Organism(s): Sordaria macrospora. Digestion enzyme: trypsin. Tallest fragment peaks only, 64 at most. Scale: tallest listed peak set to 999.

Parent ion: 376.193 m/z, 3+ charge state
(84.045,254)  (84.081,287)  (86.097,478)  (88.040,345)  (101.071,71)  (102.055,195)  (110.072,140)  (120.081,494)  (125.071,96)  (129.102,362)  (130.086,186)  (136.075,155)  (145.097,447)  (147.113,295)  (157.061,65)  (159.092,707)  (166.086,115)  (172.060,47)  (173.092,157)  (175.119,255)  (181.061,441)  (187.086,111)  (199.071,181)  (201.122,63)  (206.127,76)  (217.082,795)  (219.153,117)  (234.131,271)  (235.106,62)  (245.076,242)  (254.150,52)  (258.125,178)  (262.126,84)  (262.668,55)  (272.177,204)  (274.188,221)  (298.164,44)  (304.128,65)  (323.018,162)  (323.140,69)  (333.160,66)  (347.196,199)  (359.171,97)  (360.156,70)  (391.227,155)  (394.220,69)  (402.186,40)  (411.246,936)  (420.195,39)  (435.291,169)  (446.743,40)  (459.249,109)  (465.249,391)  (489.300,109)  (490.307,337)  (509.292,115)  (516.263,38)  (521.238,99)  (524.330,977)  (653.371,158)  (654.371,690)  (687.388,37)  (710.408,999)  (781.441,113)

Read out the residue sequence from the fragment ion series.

The precursor, m/z 376.193 with charge state 3+, has neutral mass 1125.557 Da.

Take water plus a proton (19.018) as the start and read the y series from the C-terminus:
y1 175.119: +156.101 = R
y2 274.188: +99.069 = V
y3 411.246: +137.058 = H
y4 524.330: +113.084 = L/I
y5 710.408: +186.078 = W
y6 781.441: +71.033 = A
What remains between the final y ion and the whole peptide (MH+)? 345.12 = an unresolved gap

Combined: <345.12>AWLHVR. These steps give only the mass of each gap. L is written for L/I.

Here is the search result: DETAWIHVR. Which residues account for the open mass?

345.12: DET, 345.117 by calculation
Total: 1125.557 Da calculated, 1125.557 Da from the precursor.

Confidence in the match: 0.99
Fragment annotation: 84.045 [immonium E-H2O] | 86.097 [immonium L/I] | 88.040 [a1+] | 102.055 [immonium E] | 110.072 [immonium H] | 145.097 [internal-TA-CO] | 159.092 [immonium W] | 173.092 [internal-TA] | 175.119 [y1+] | 206.127 [y3++] | 217.082 [a2+] | 245.076 [b2+] | 258.125 [internal-AW] | 262.668 [y4++] | 274.188 [y2+] | 347.196 [y5-NH3++] | 359.171 [internal-TAW] | 391.227 [y6++] | 394.220 [y3-NH3+] | 411.246 [y3+] | 524.330 [y4+] | 710.408 [y5+] | 781.441 [y6+]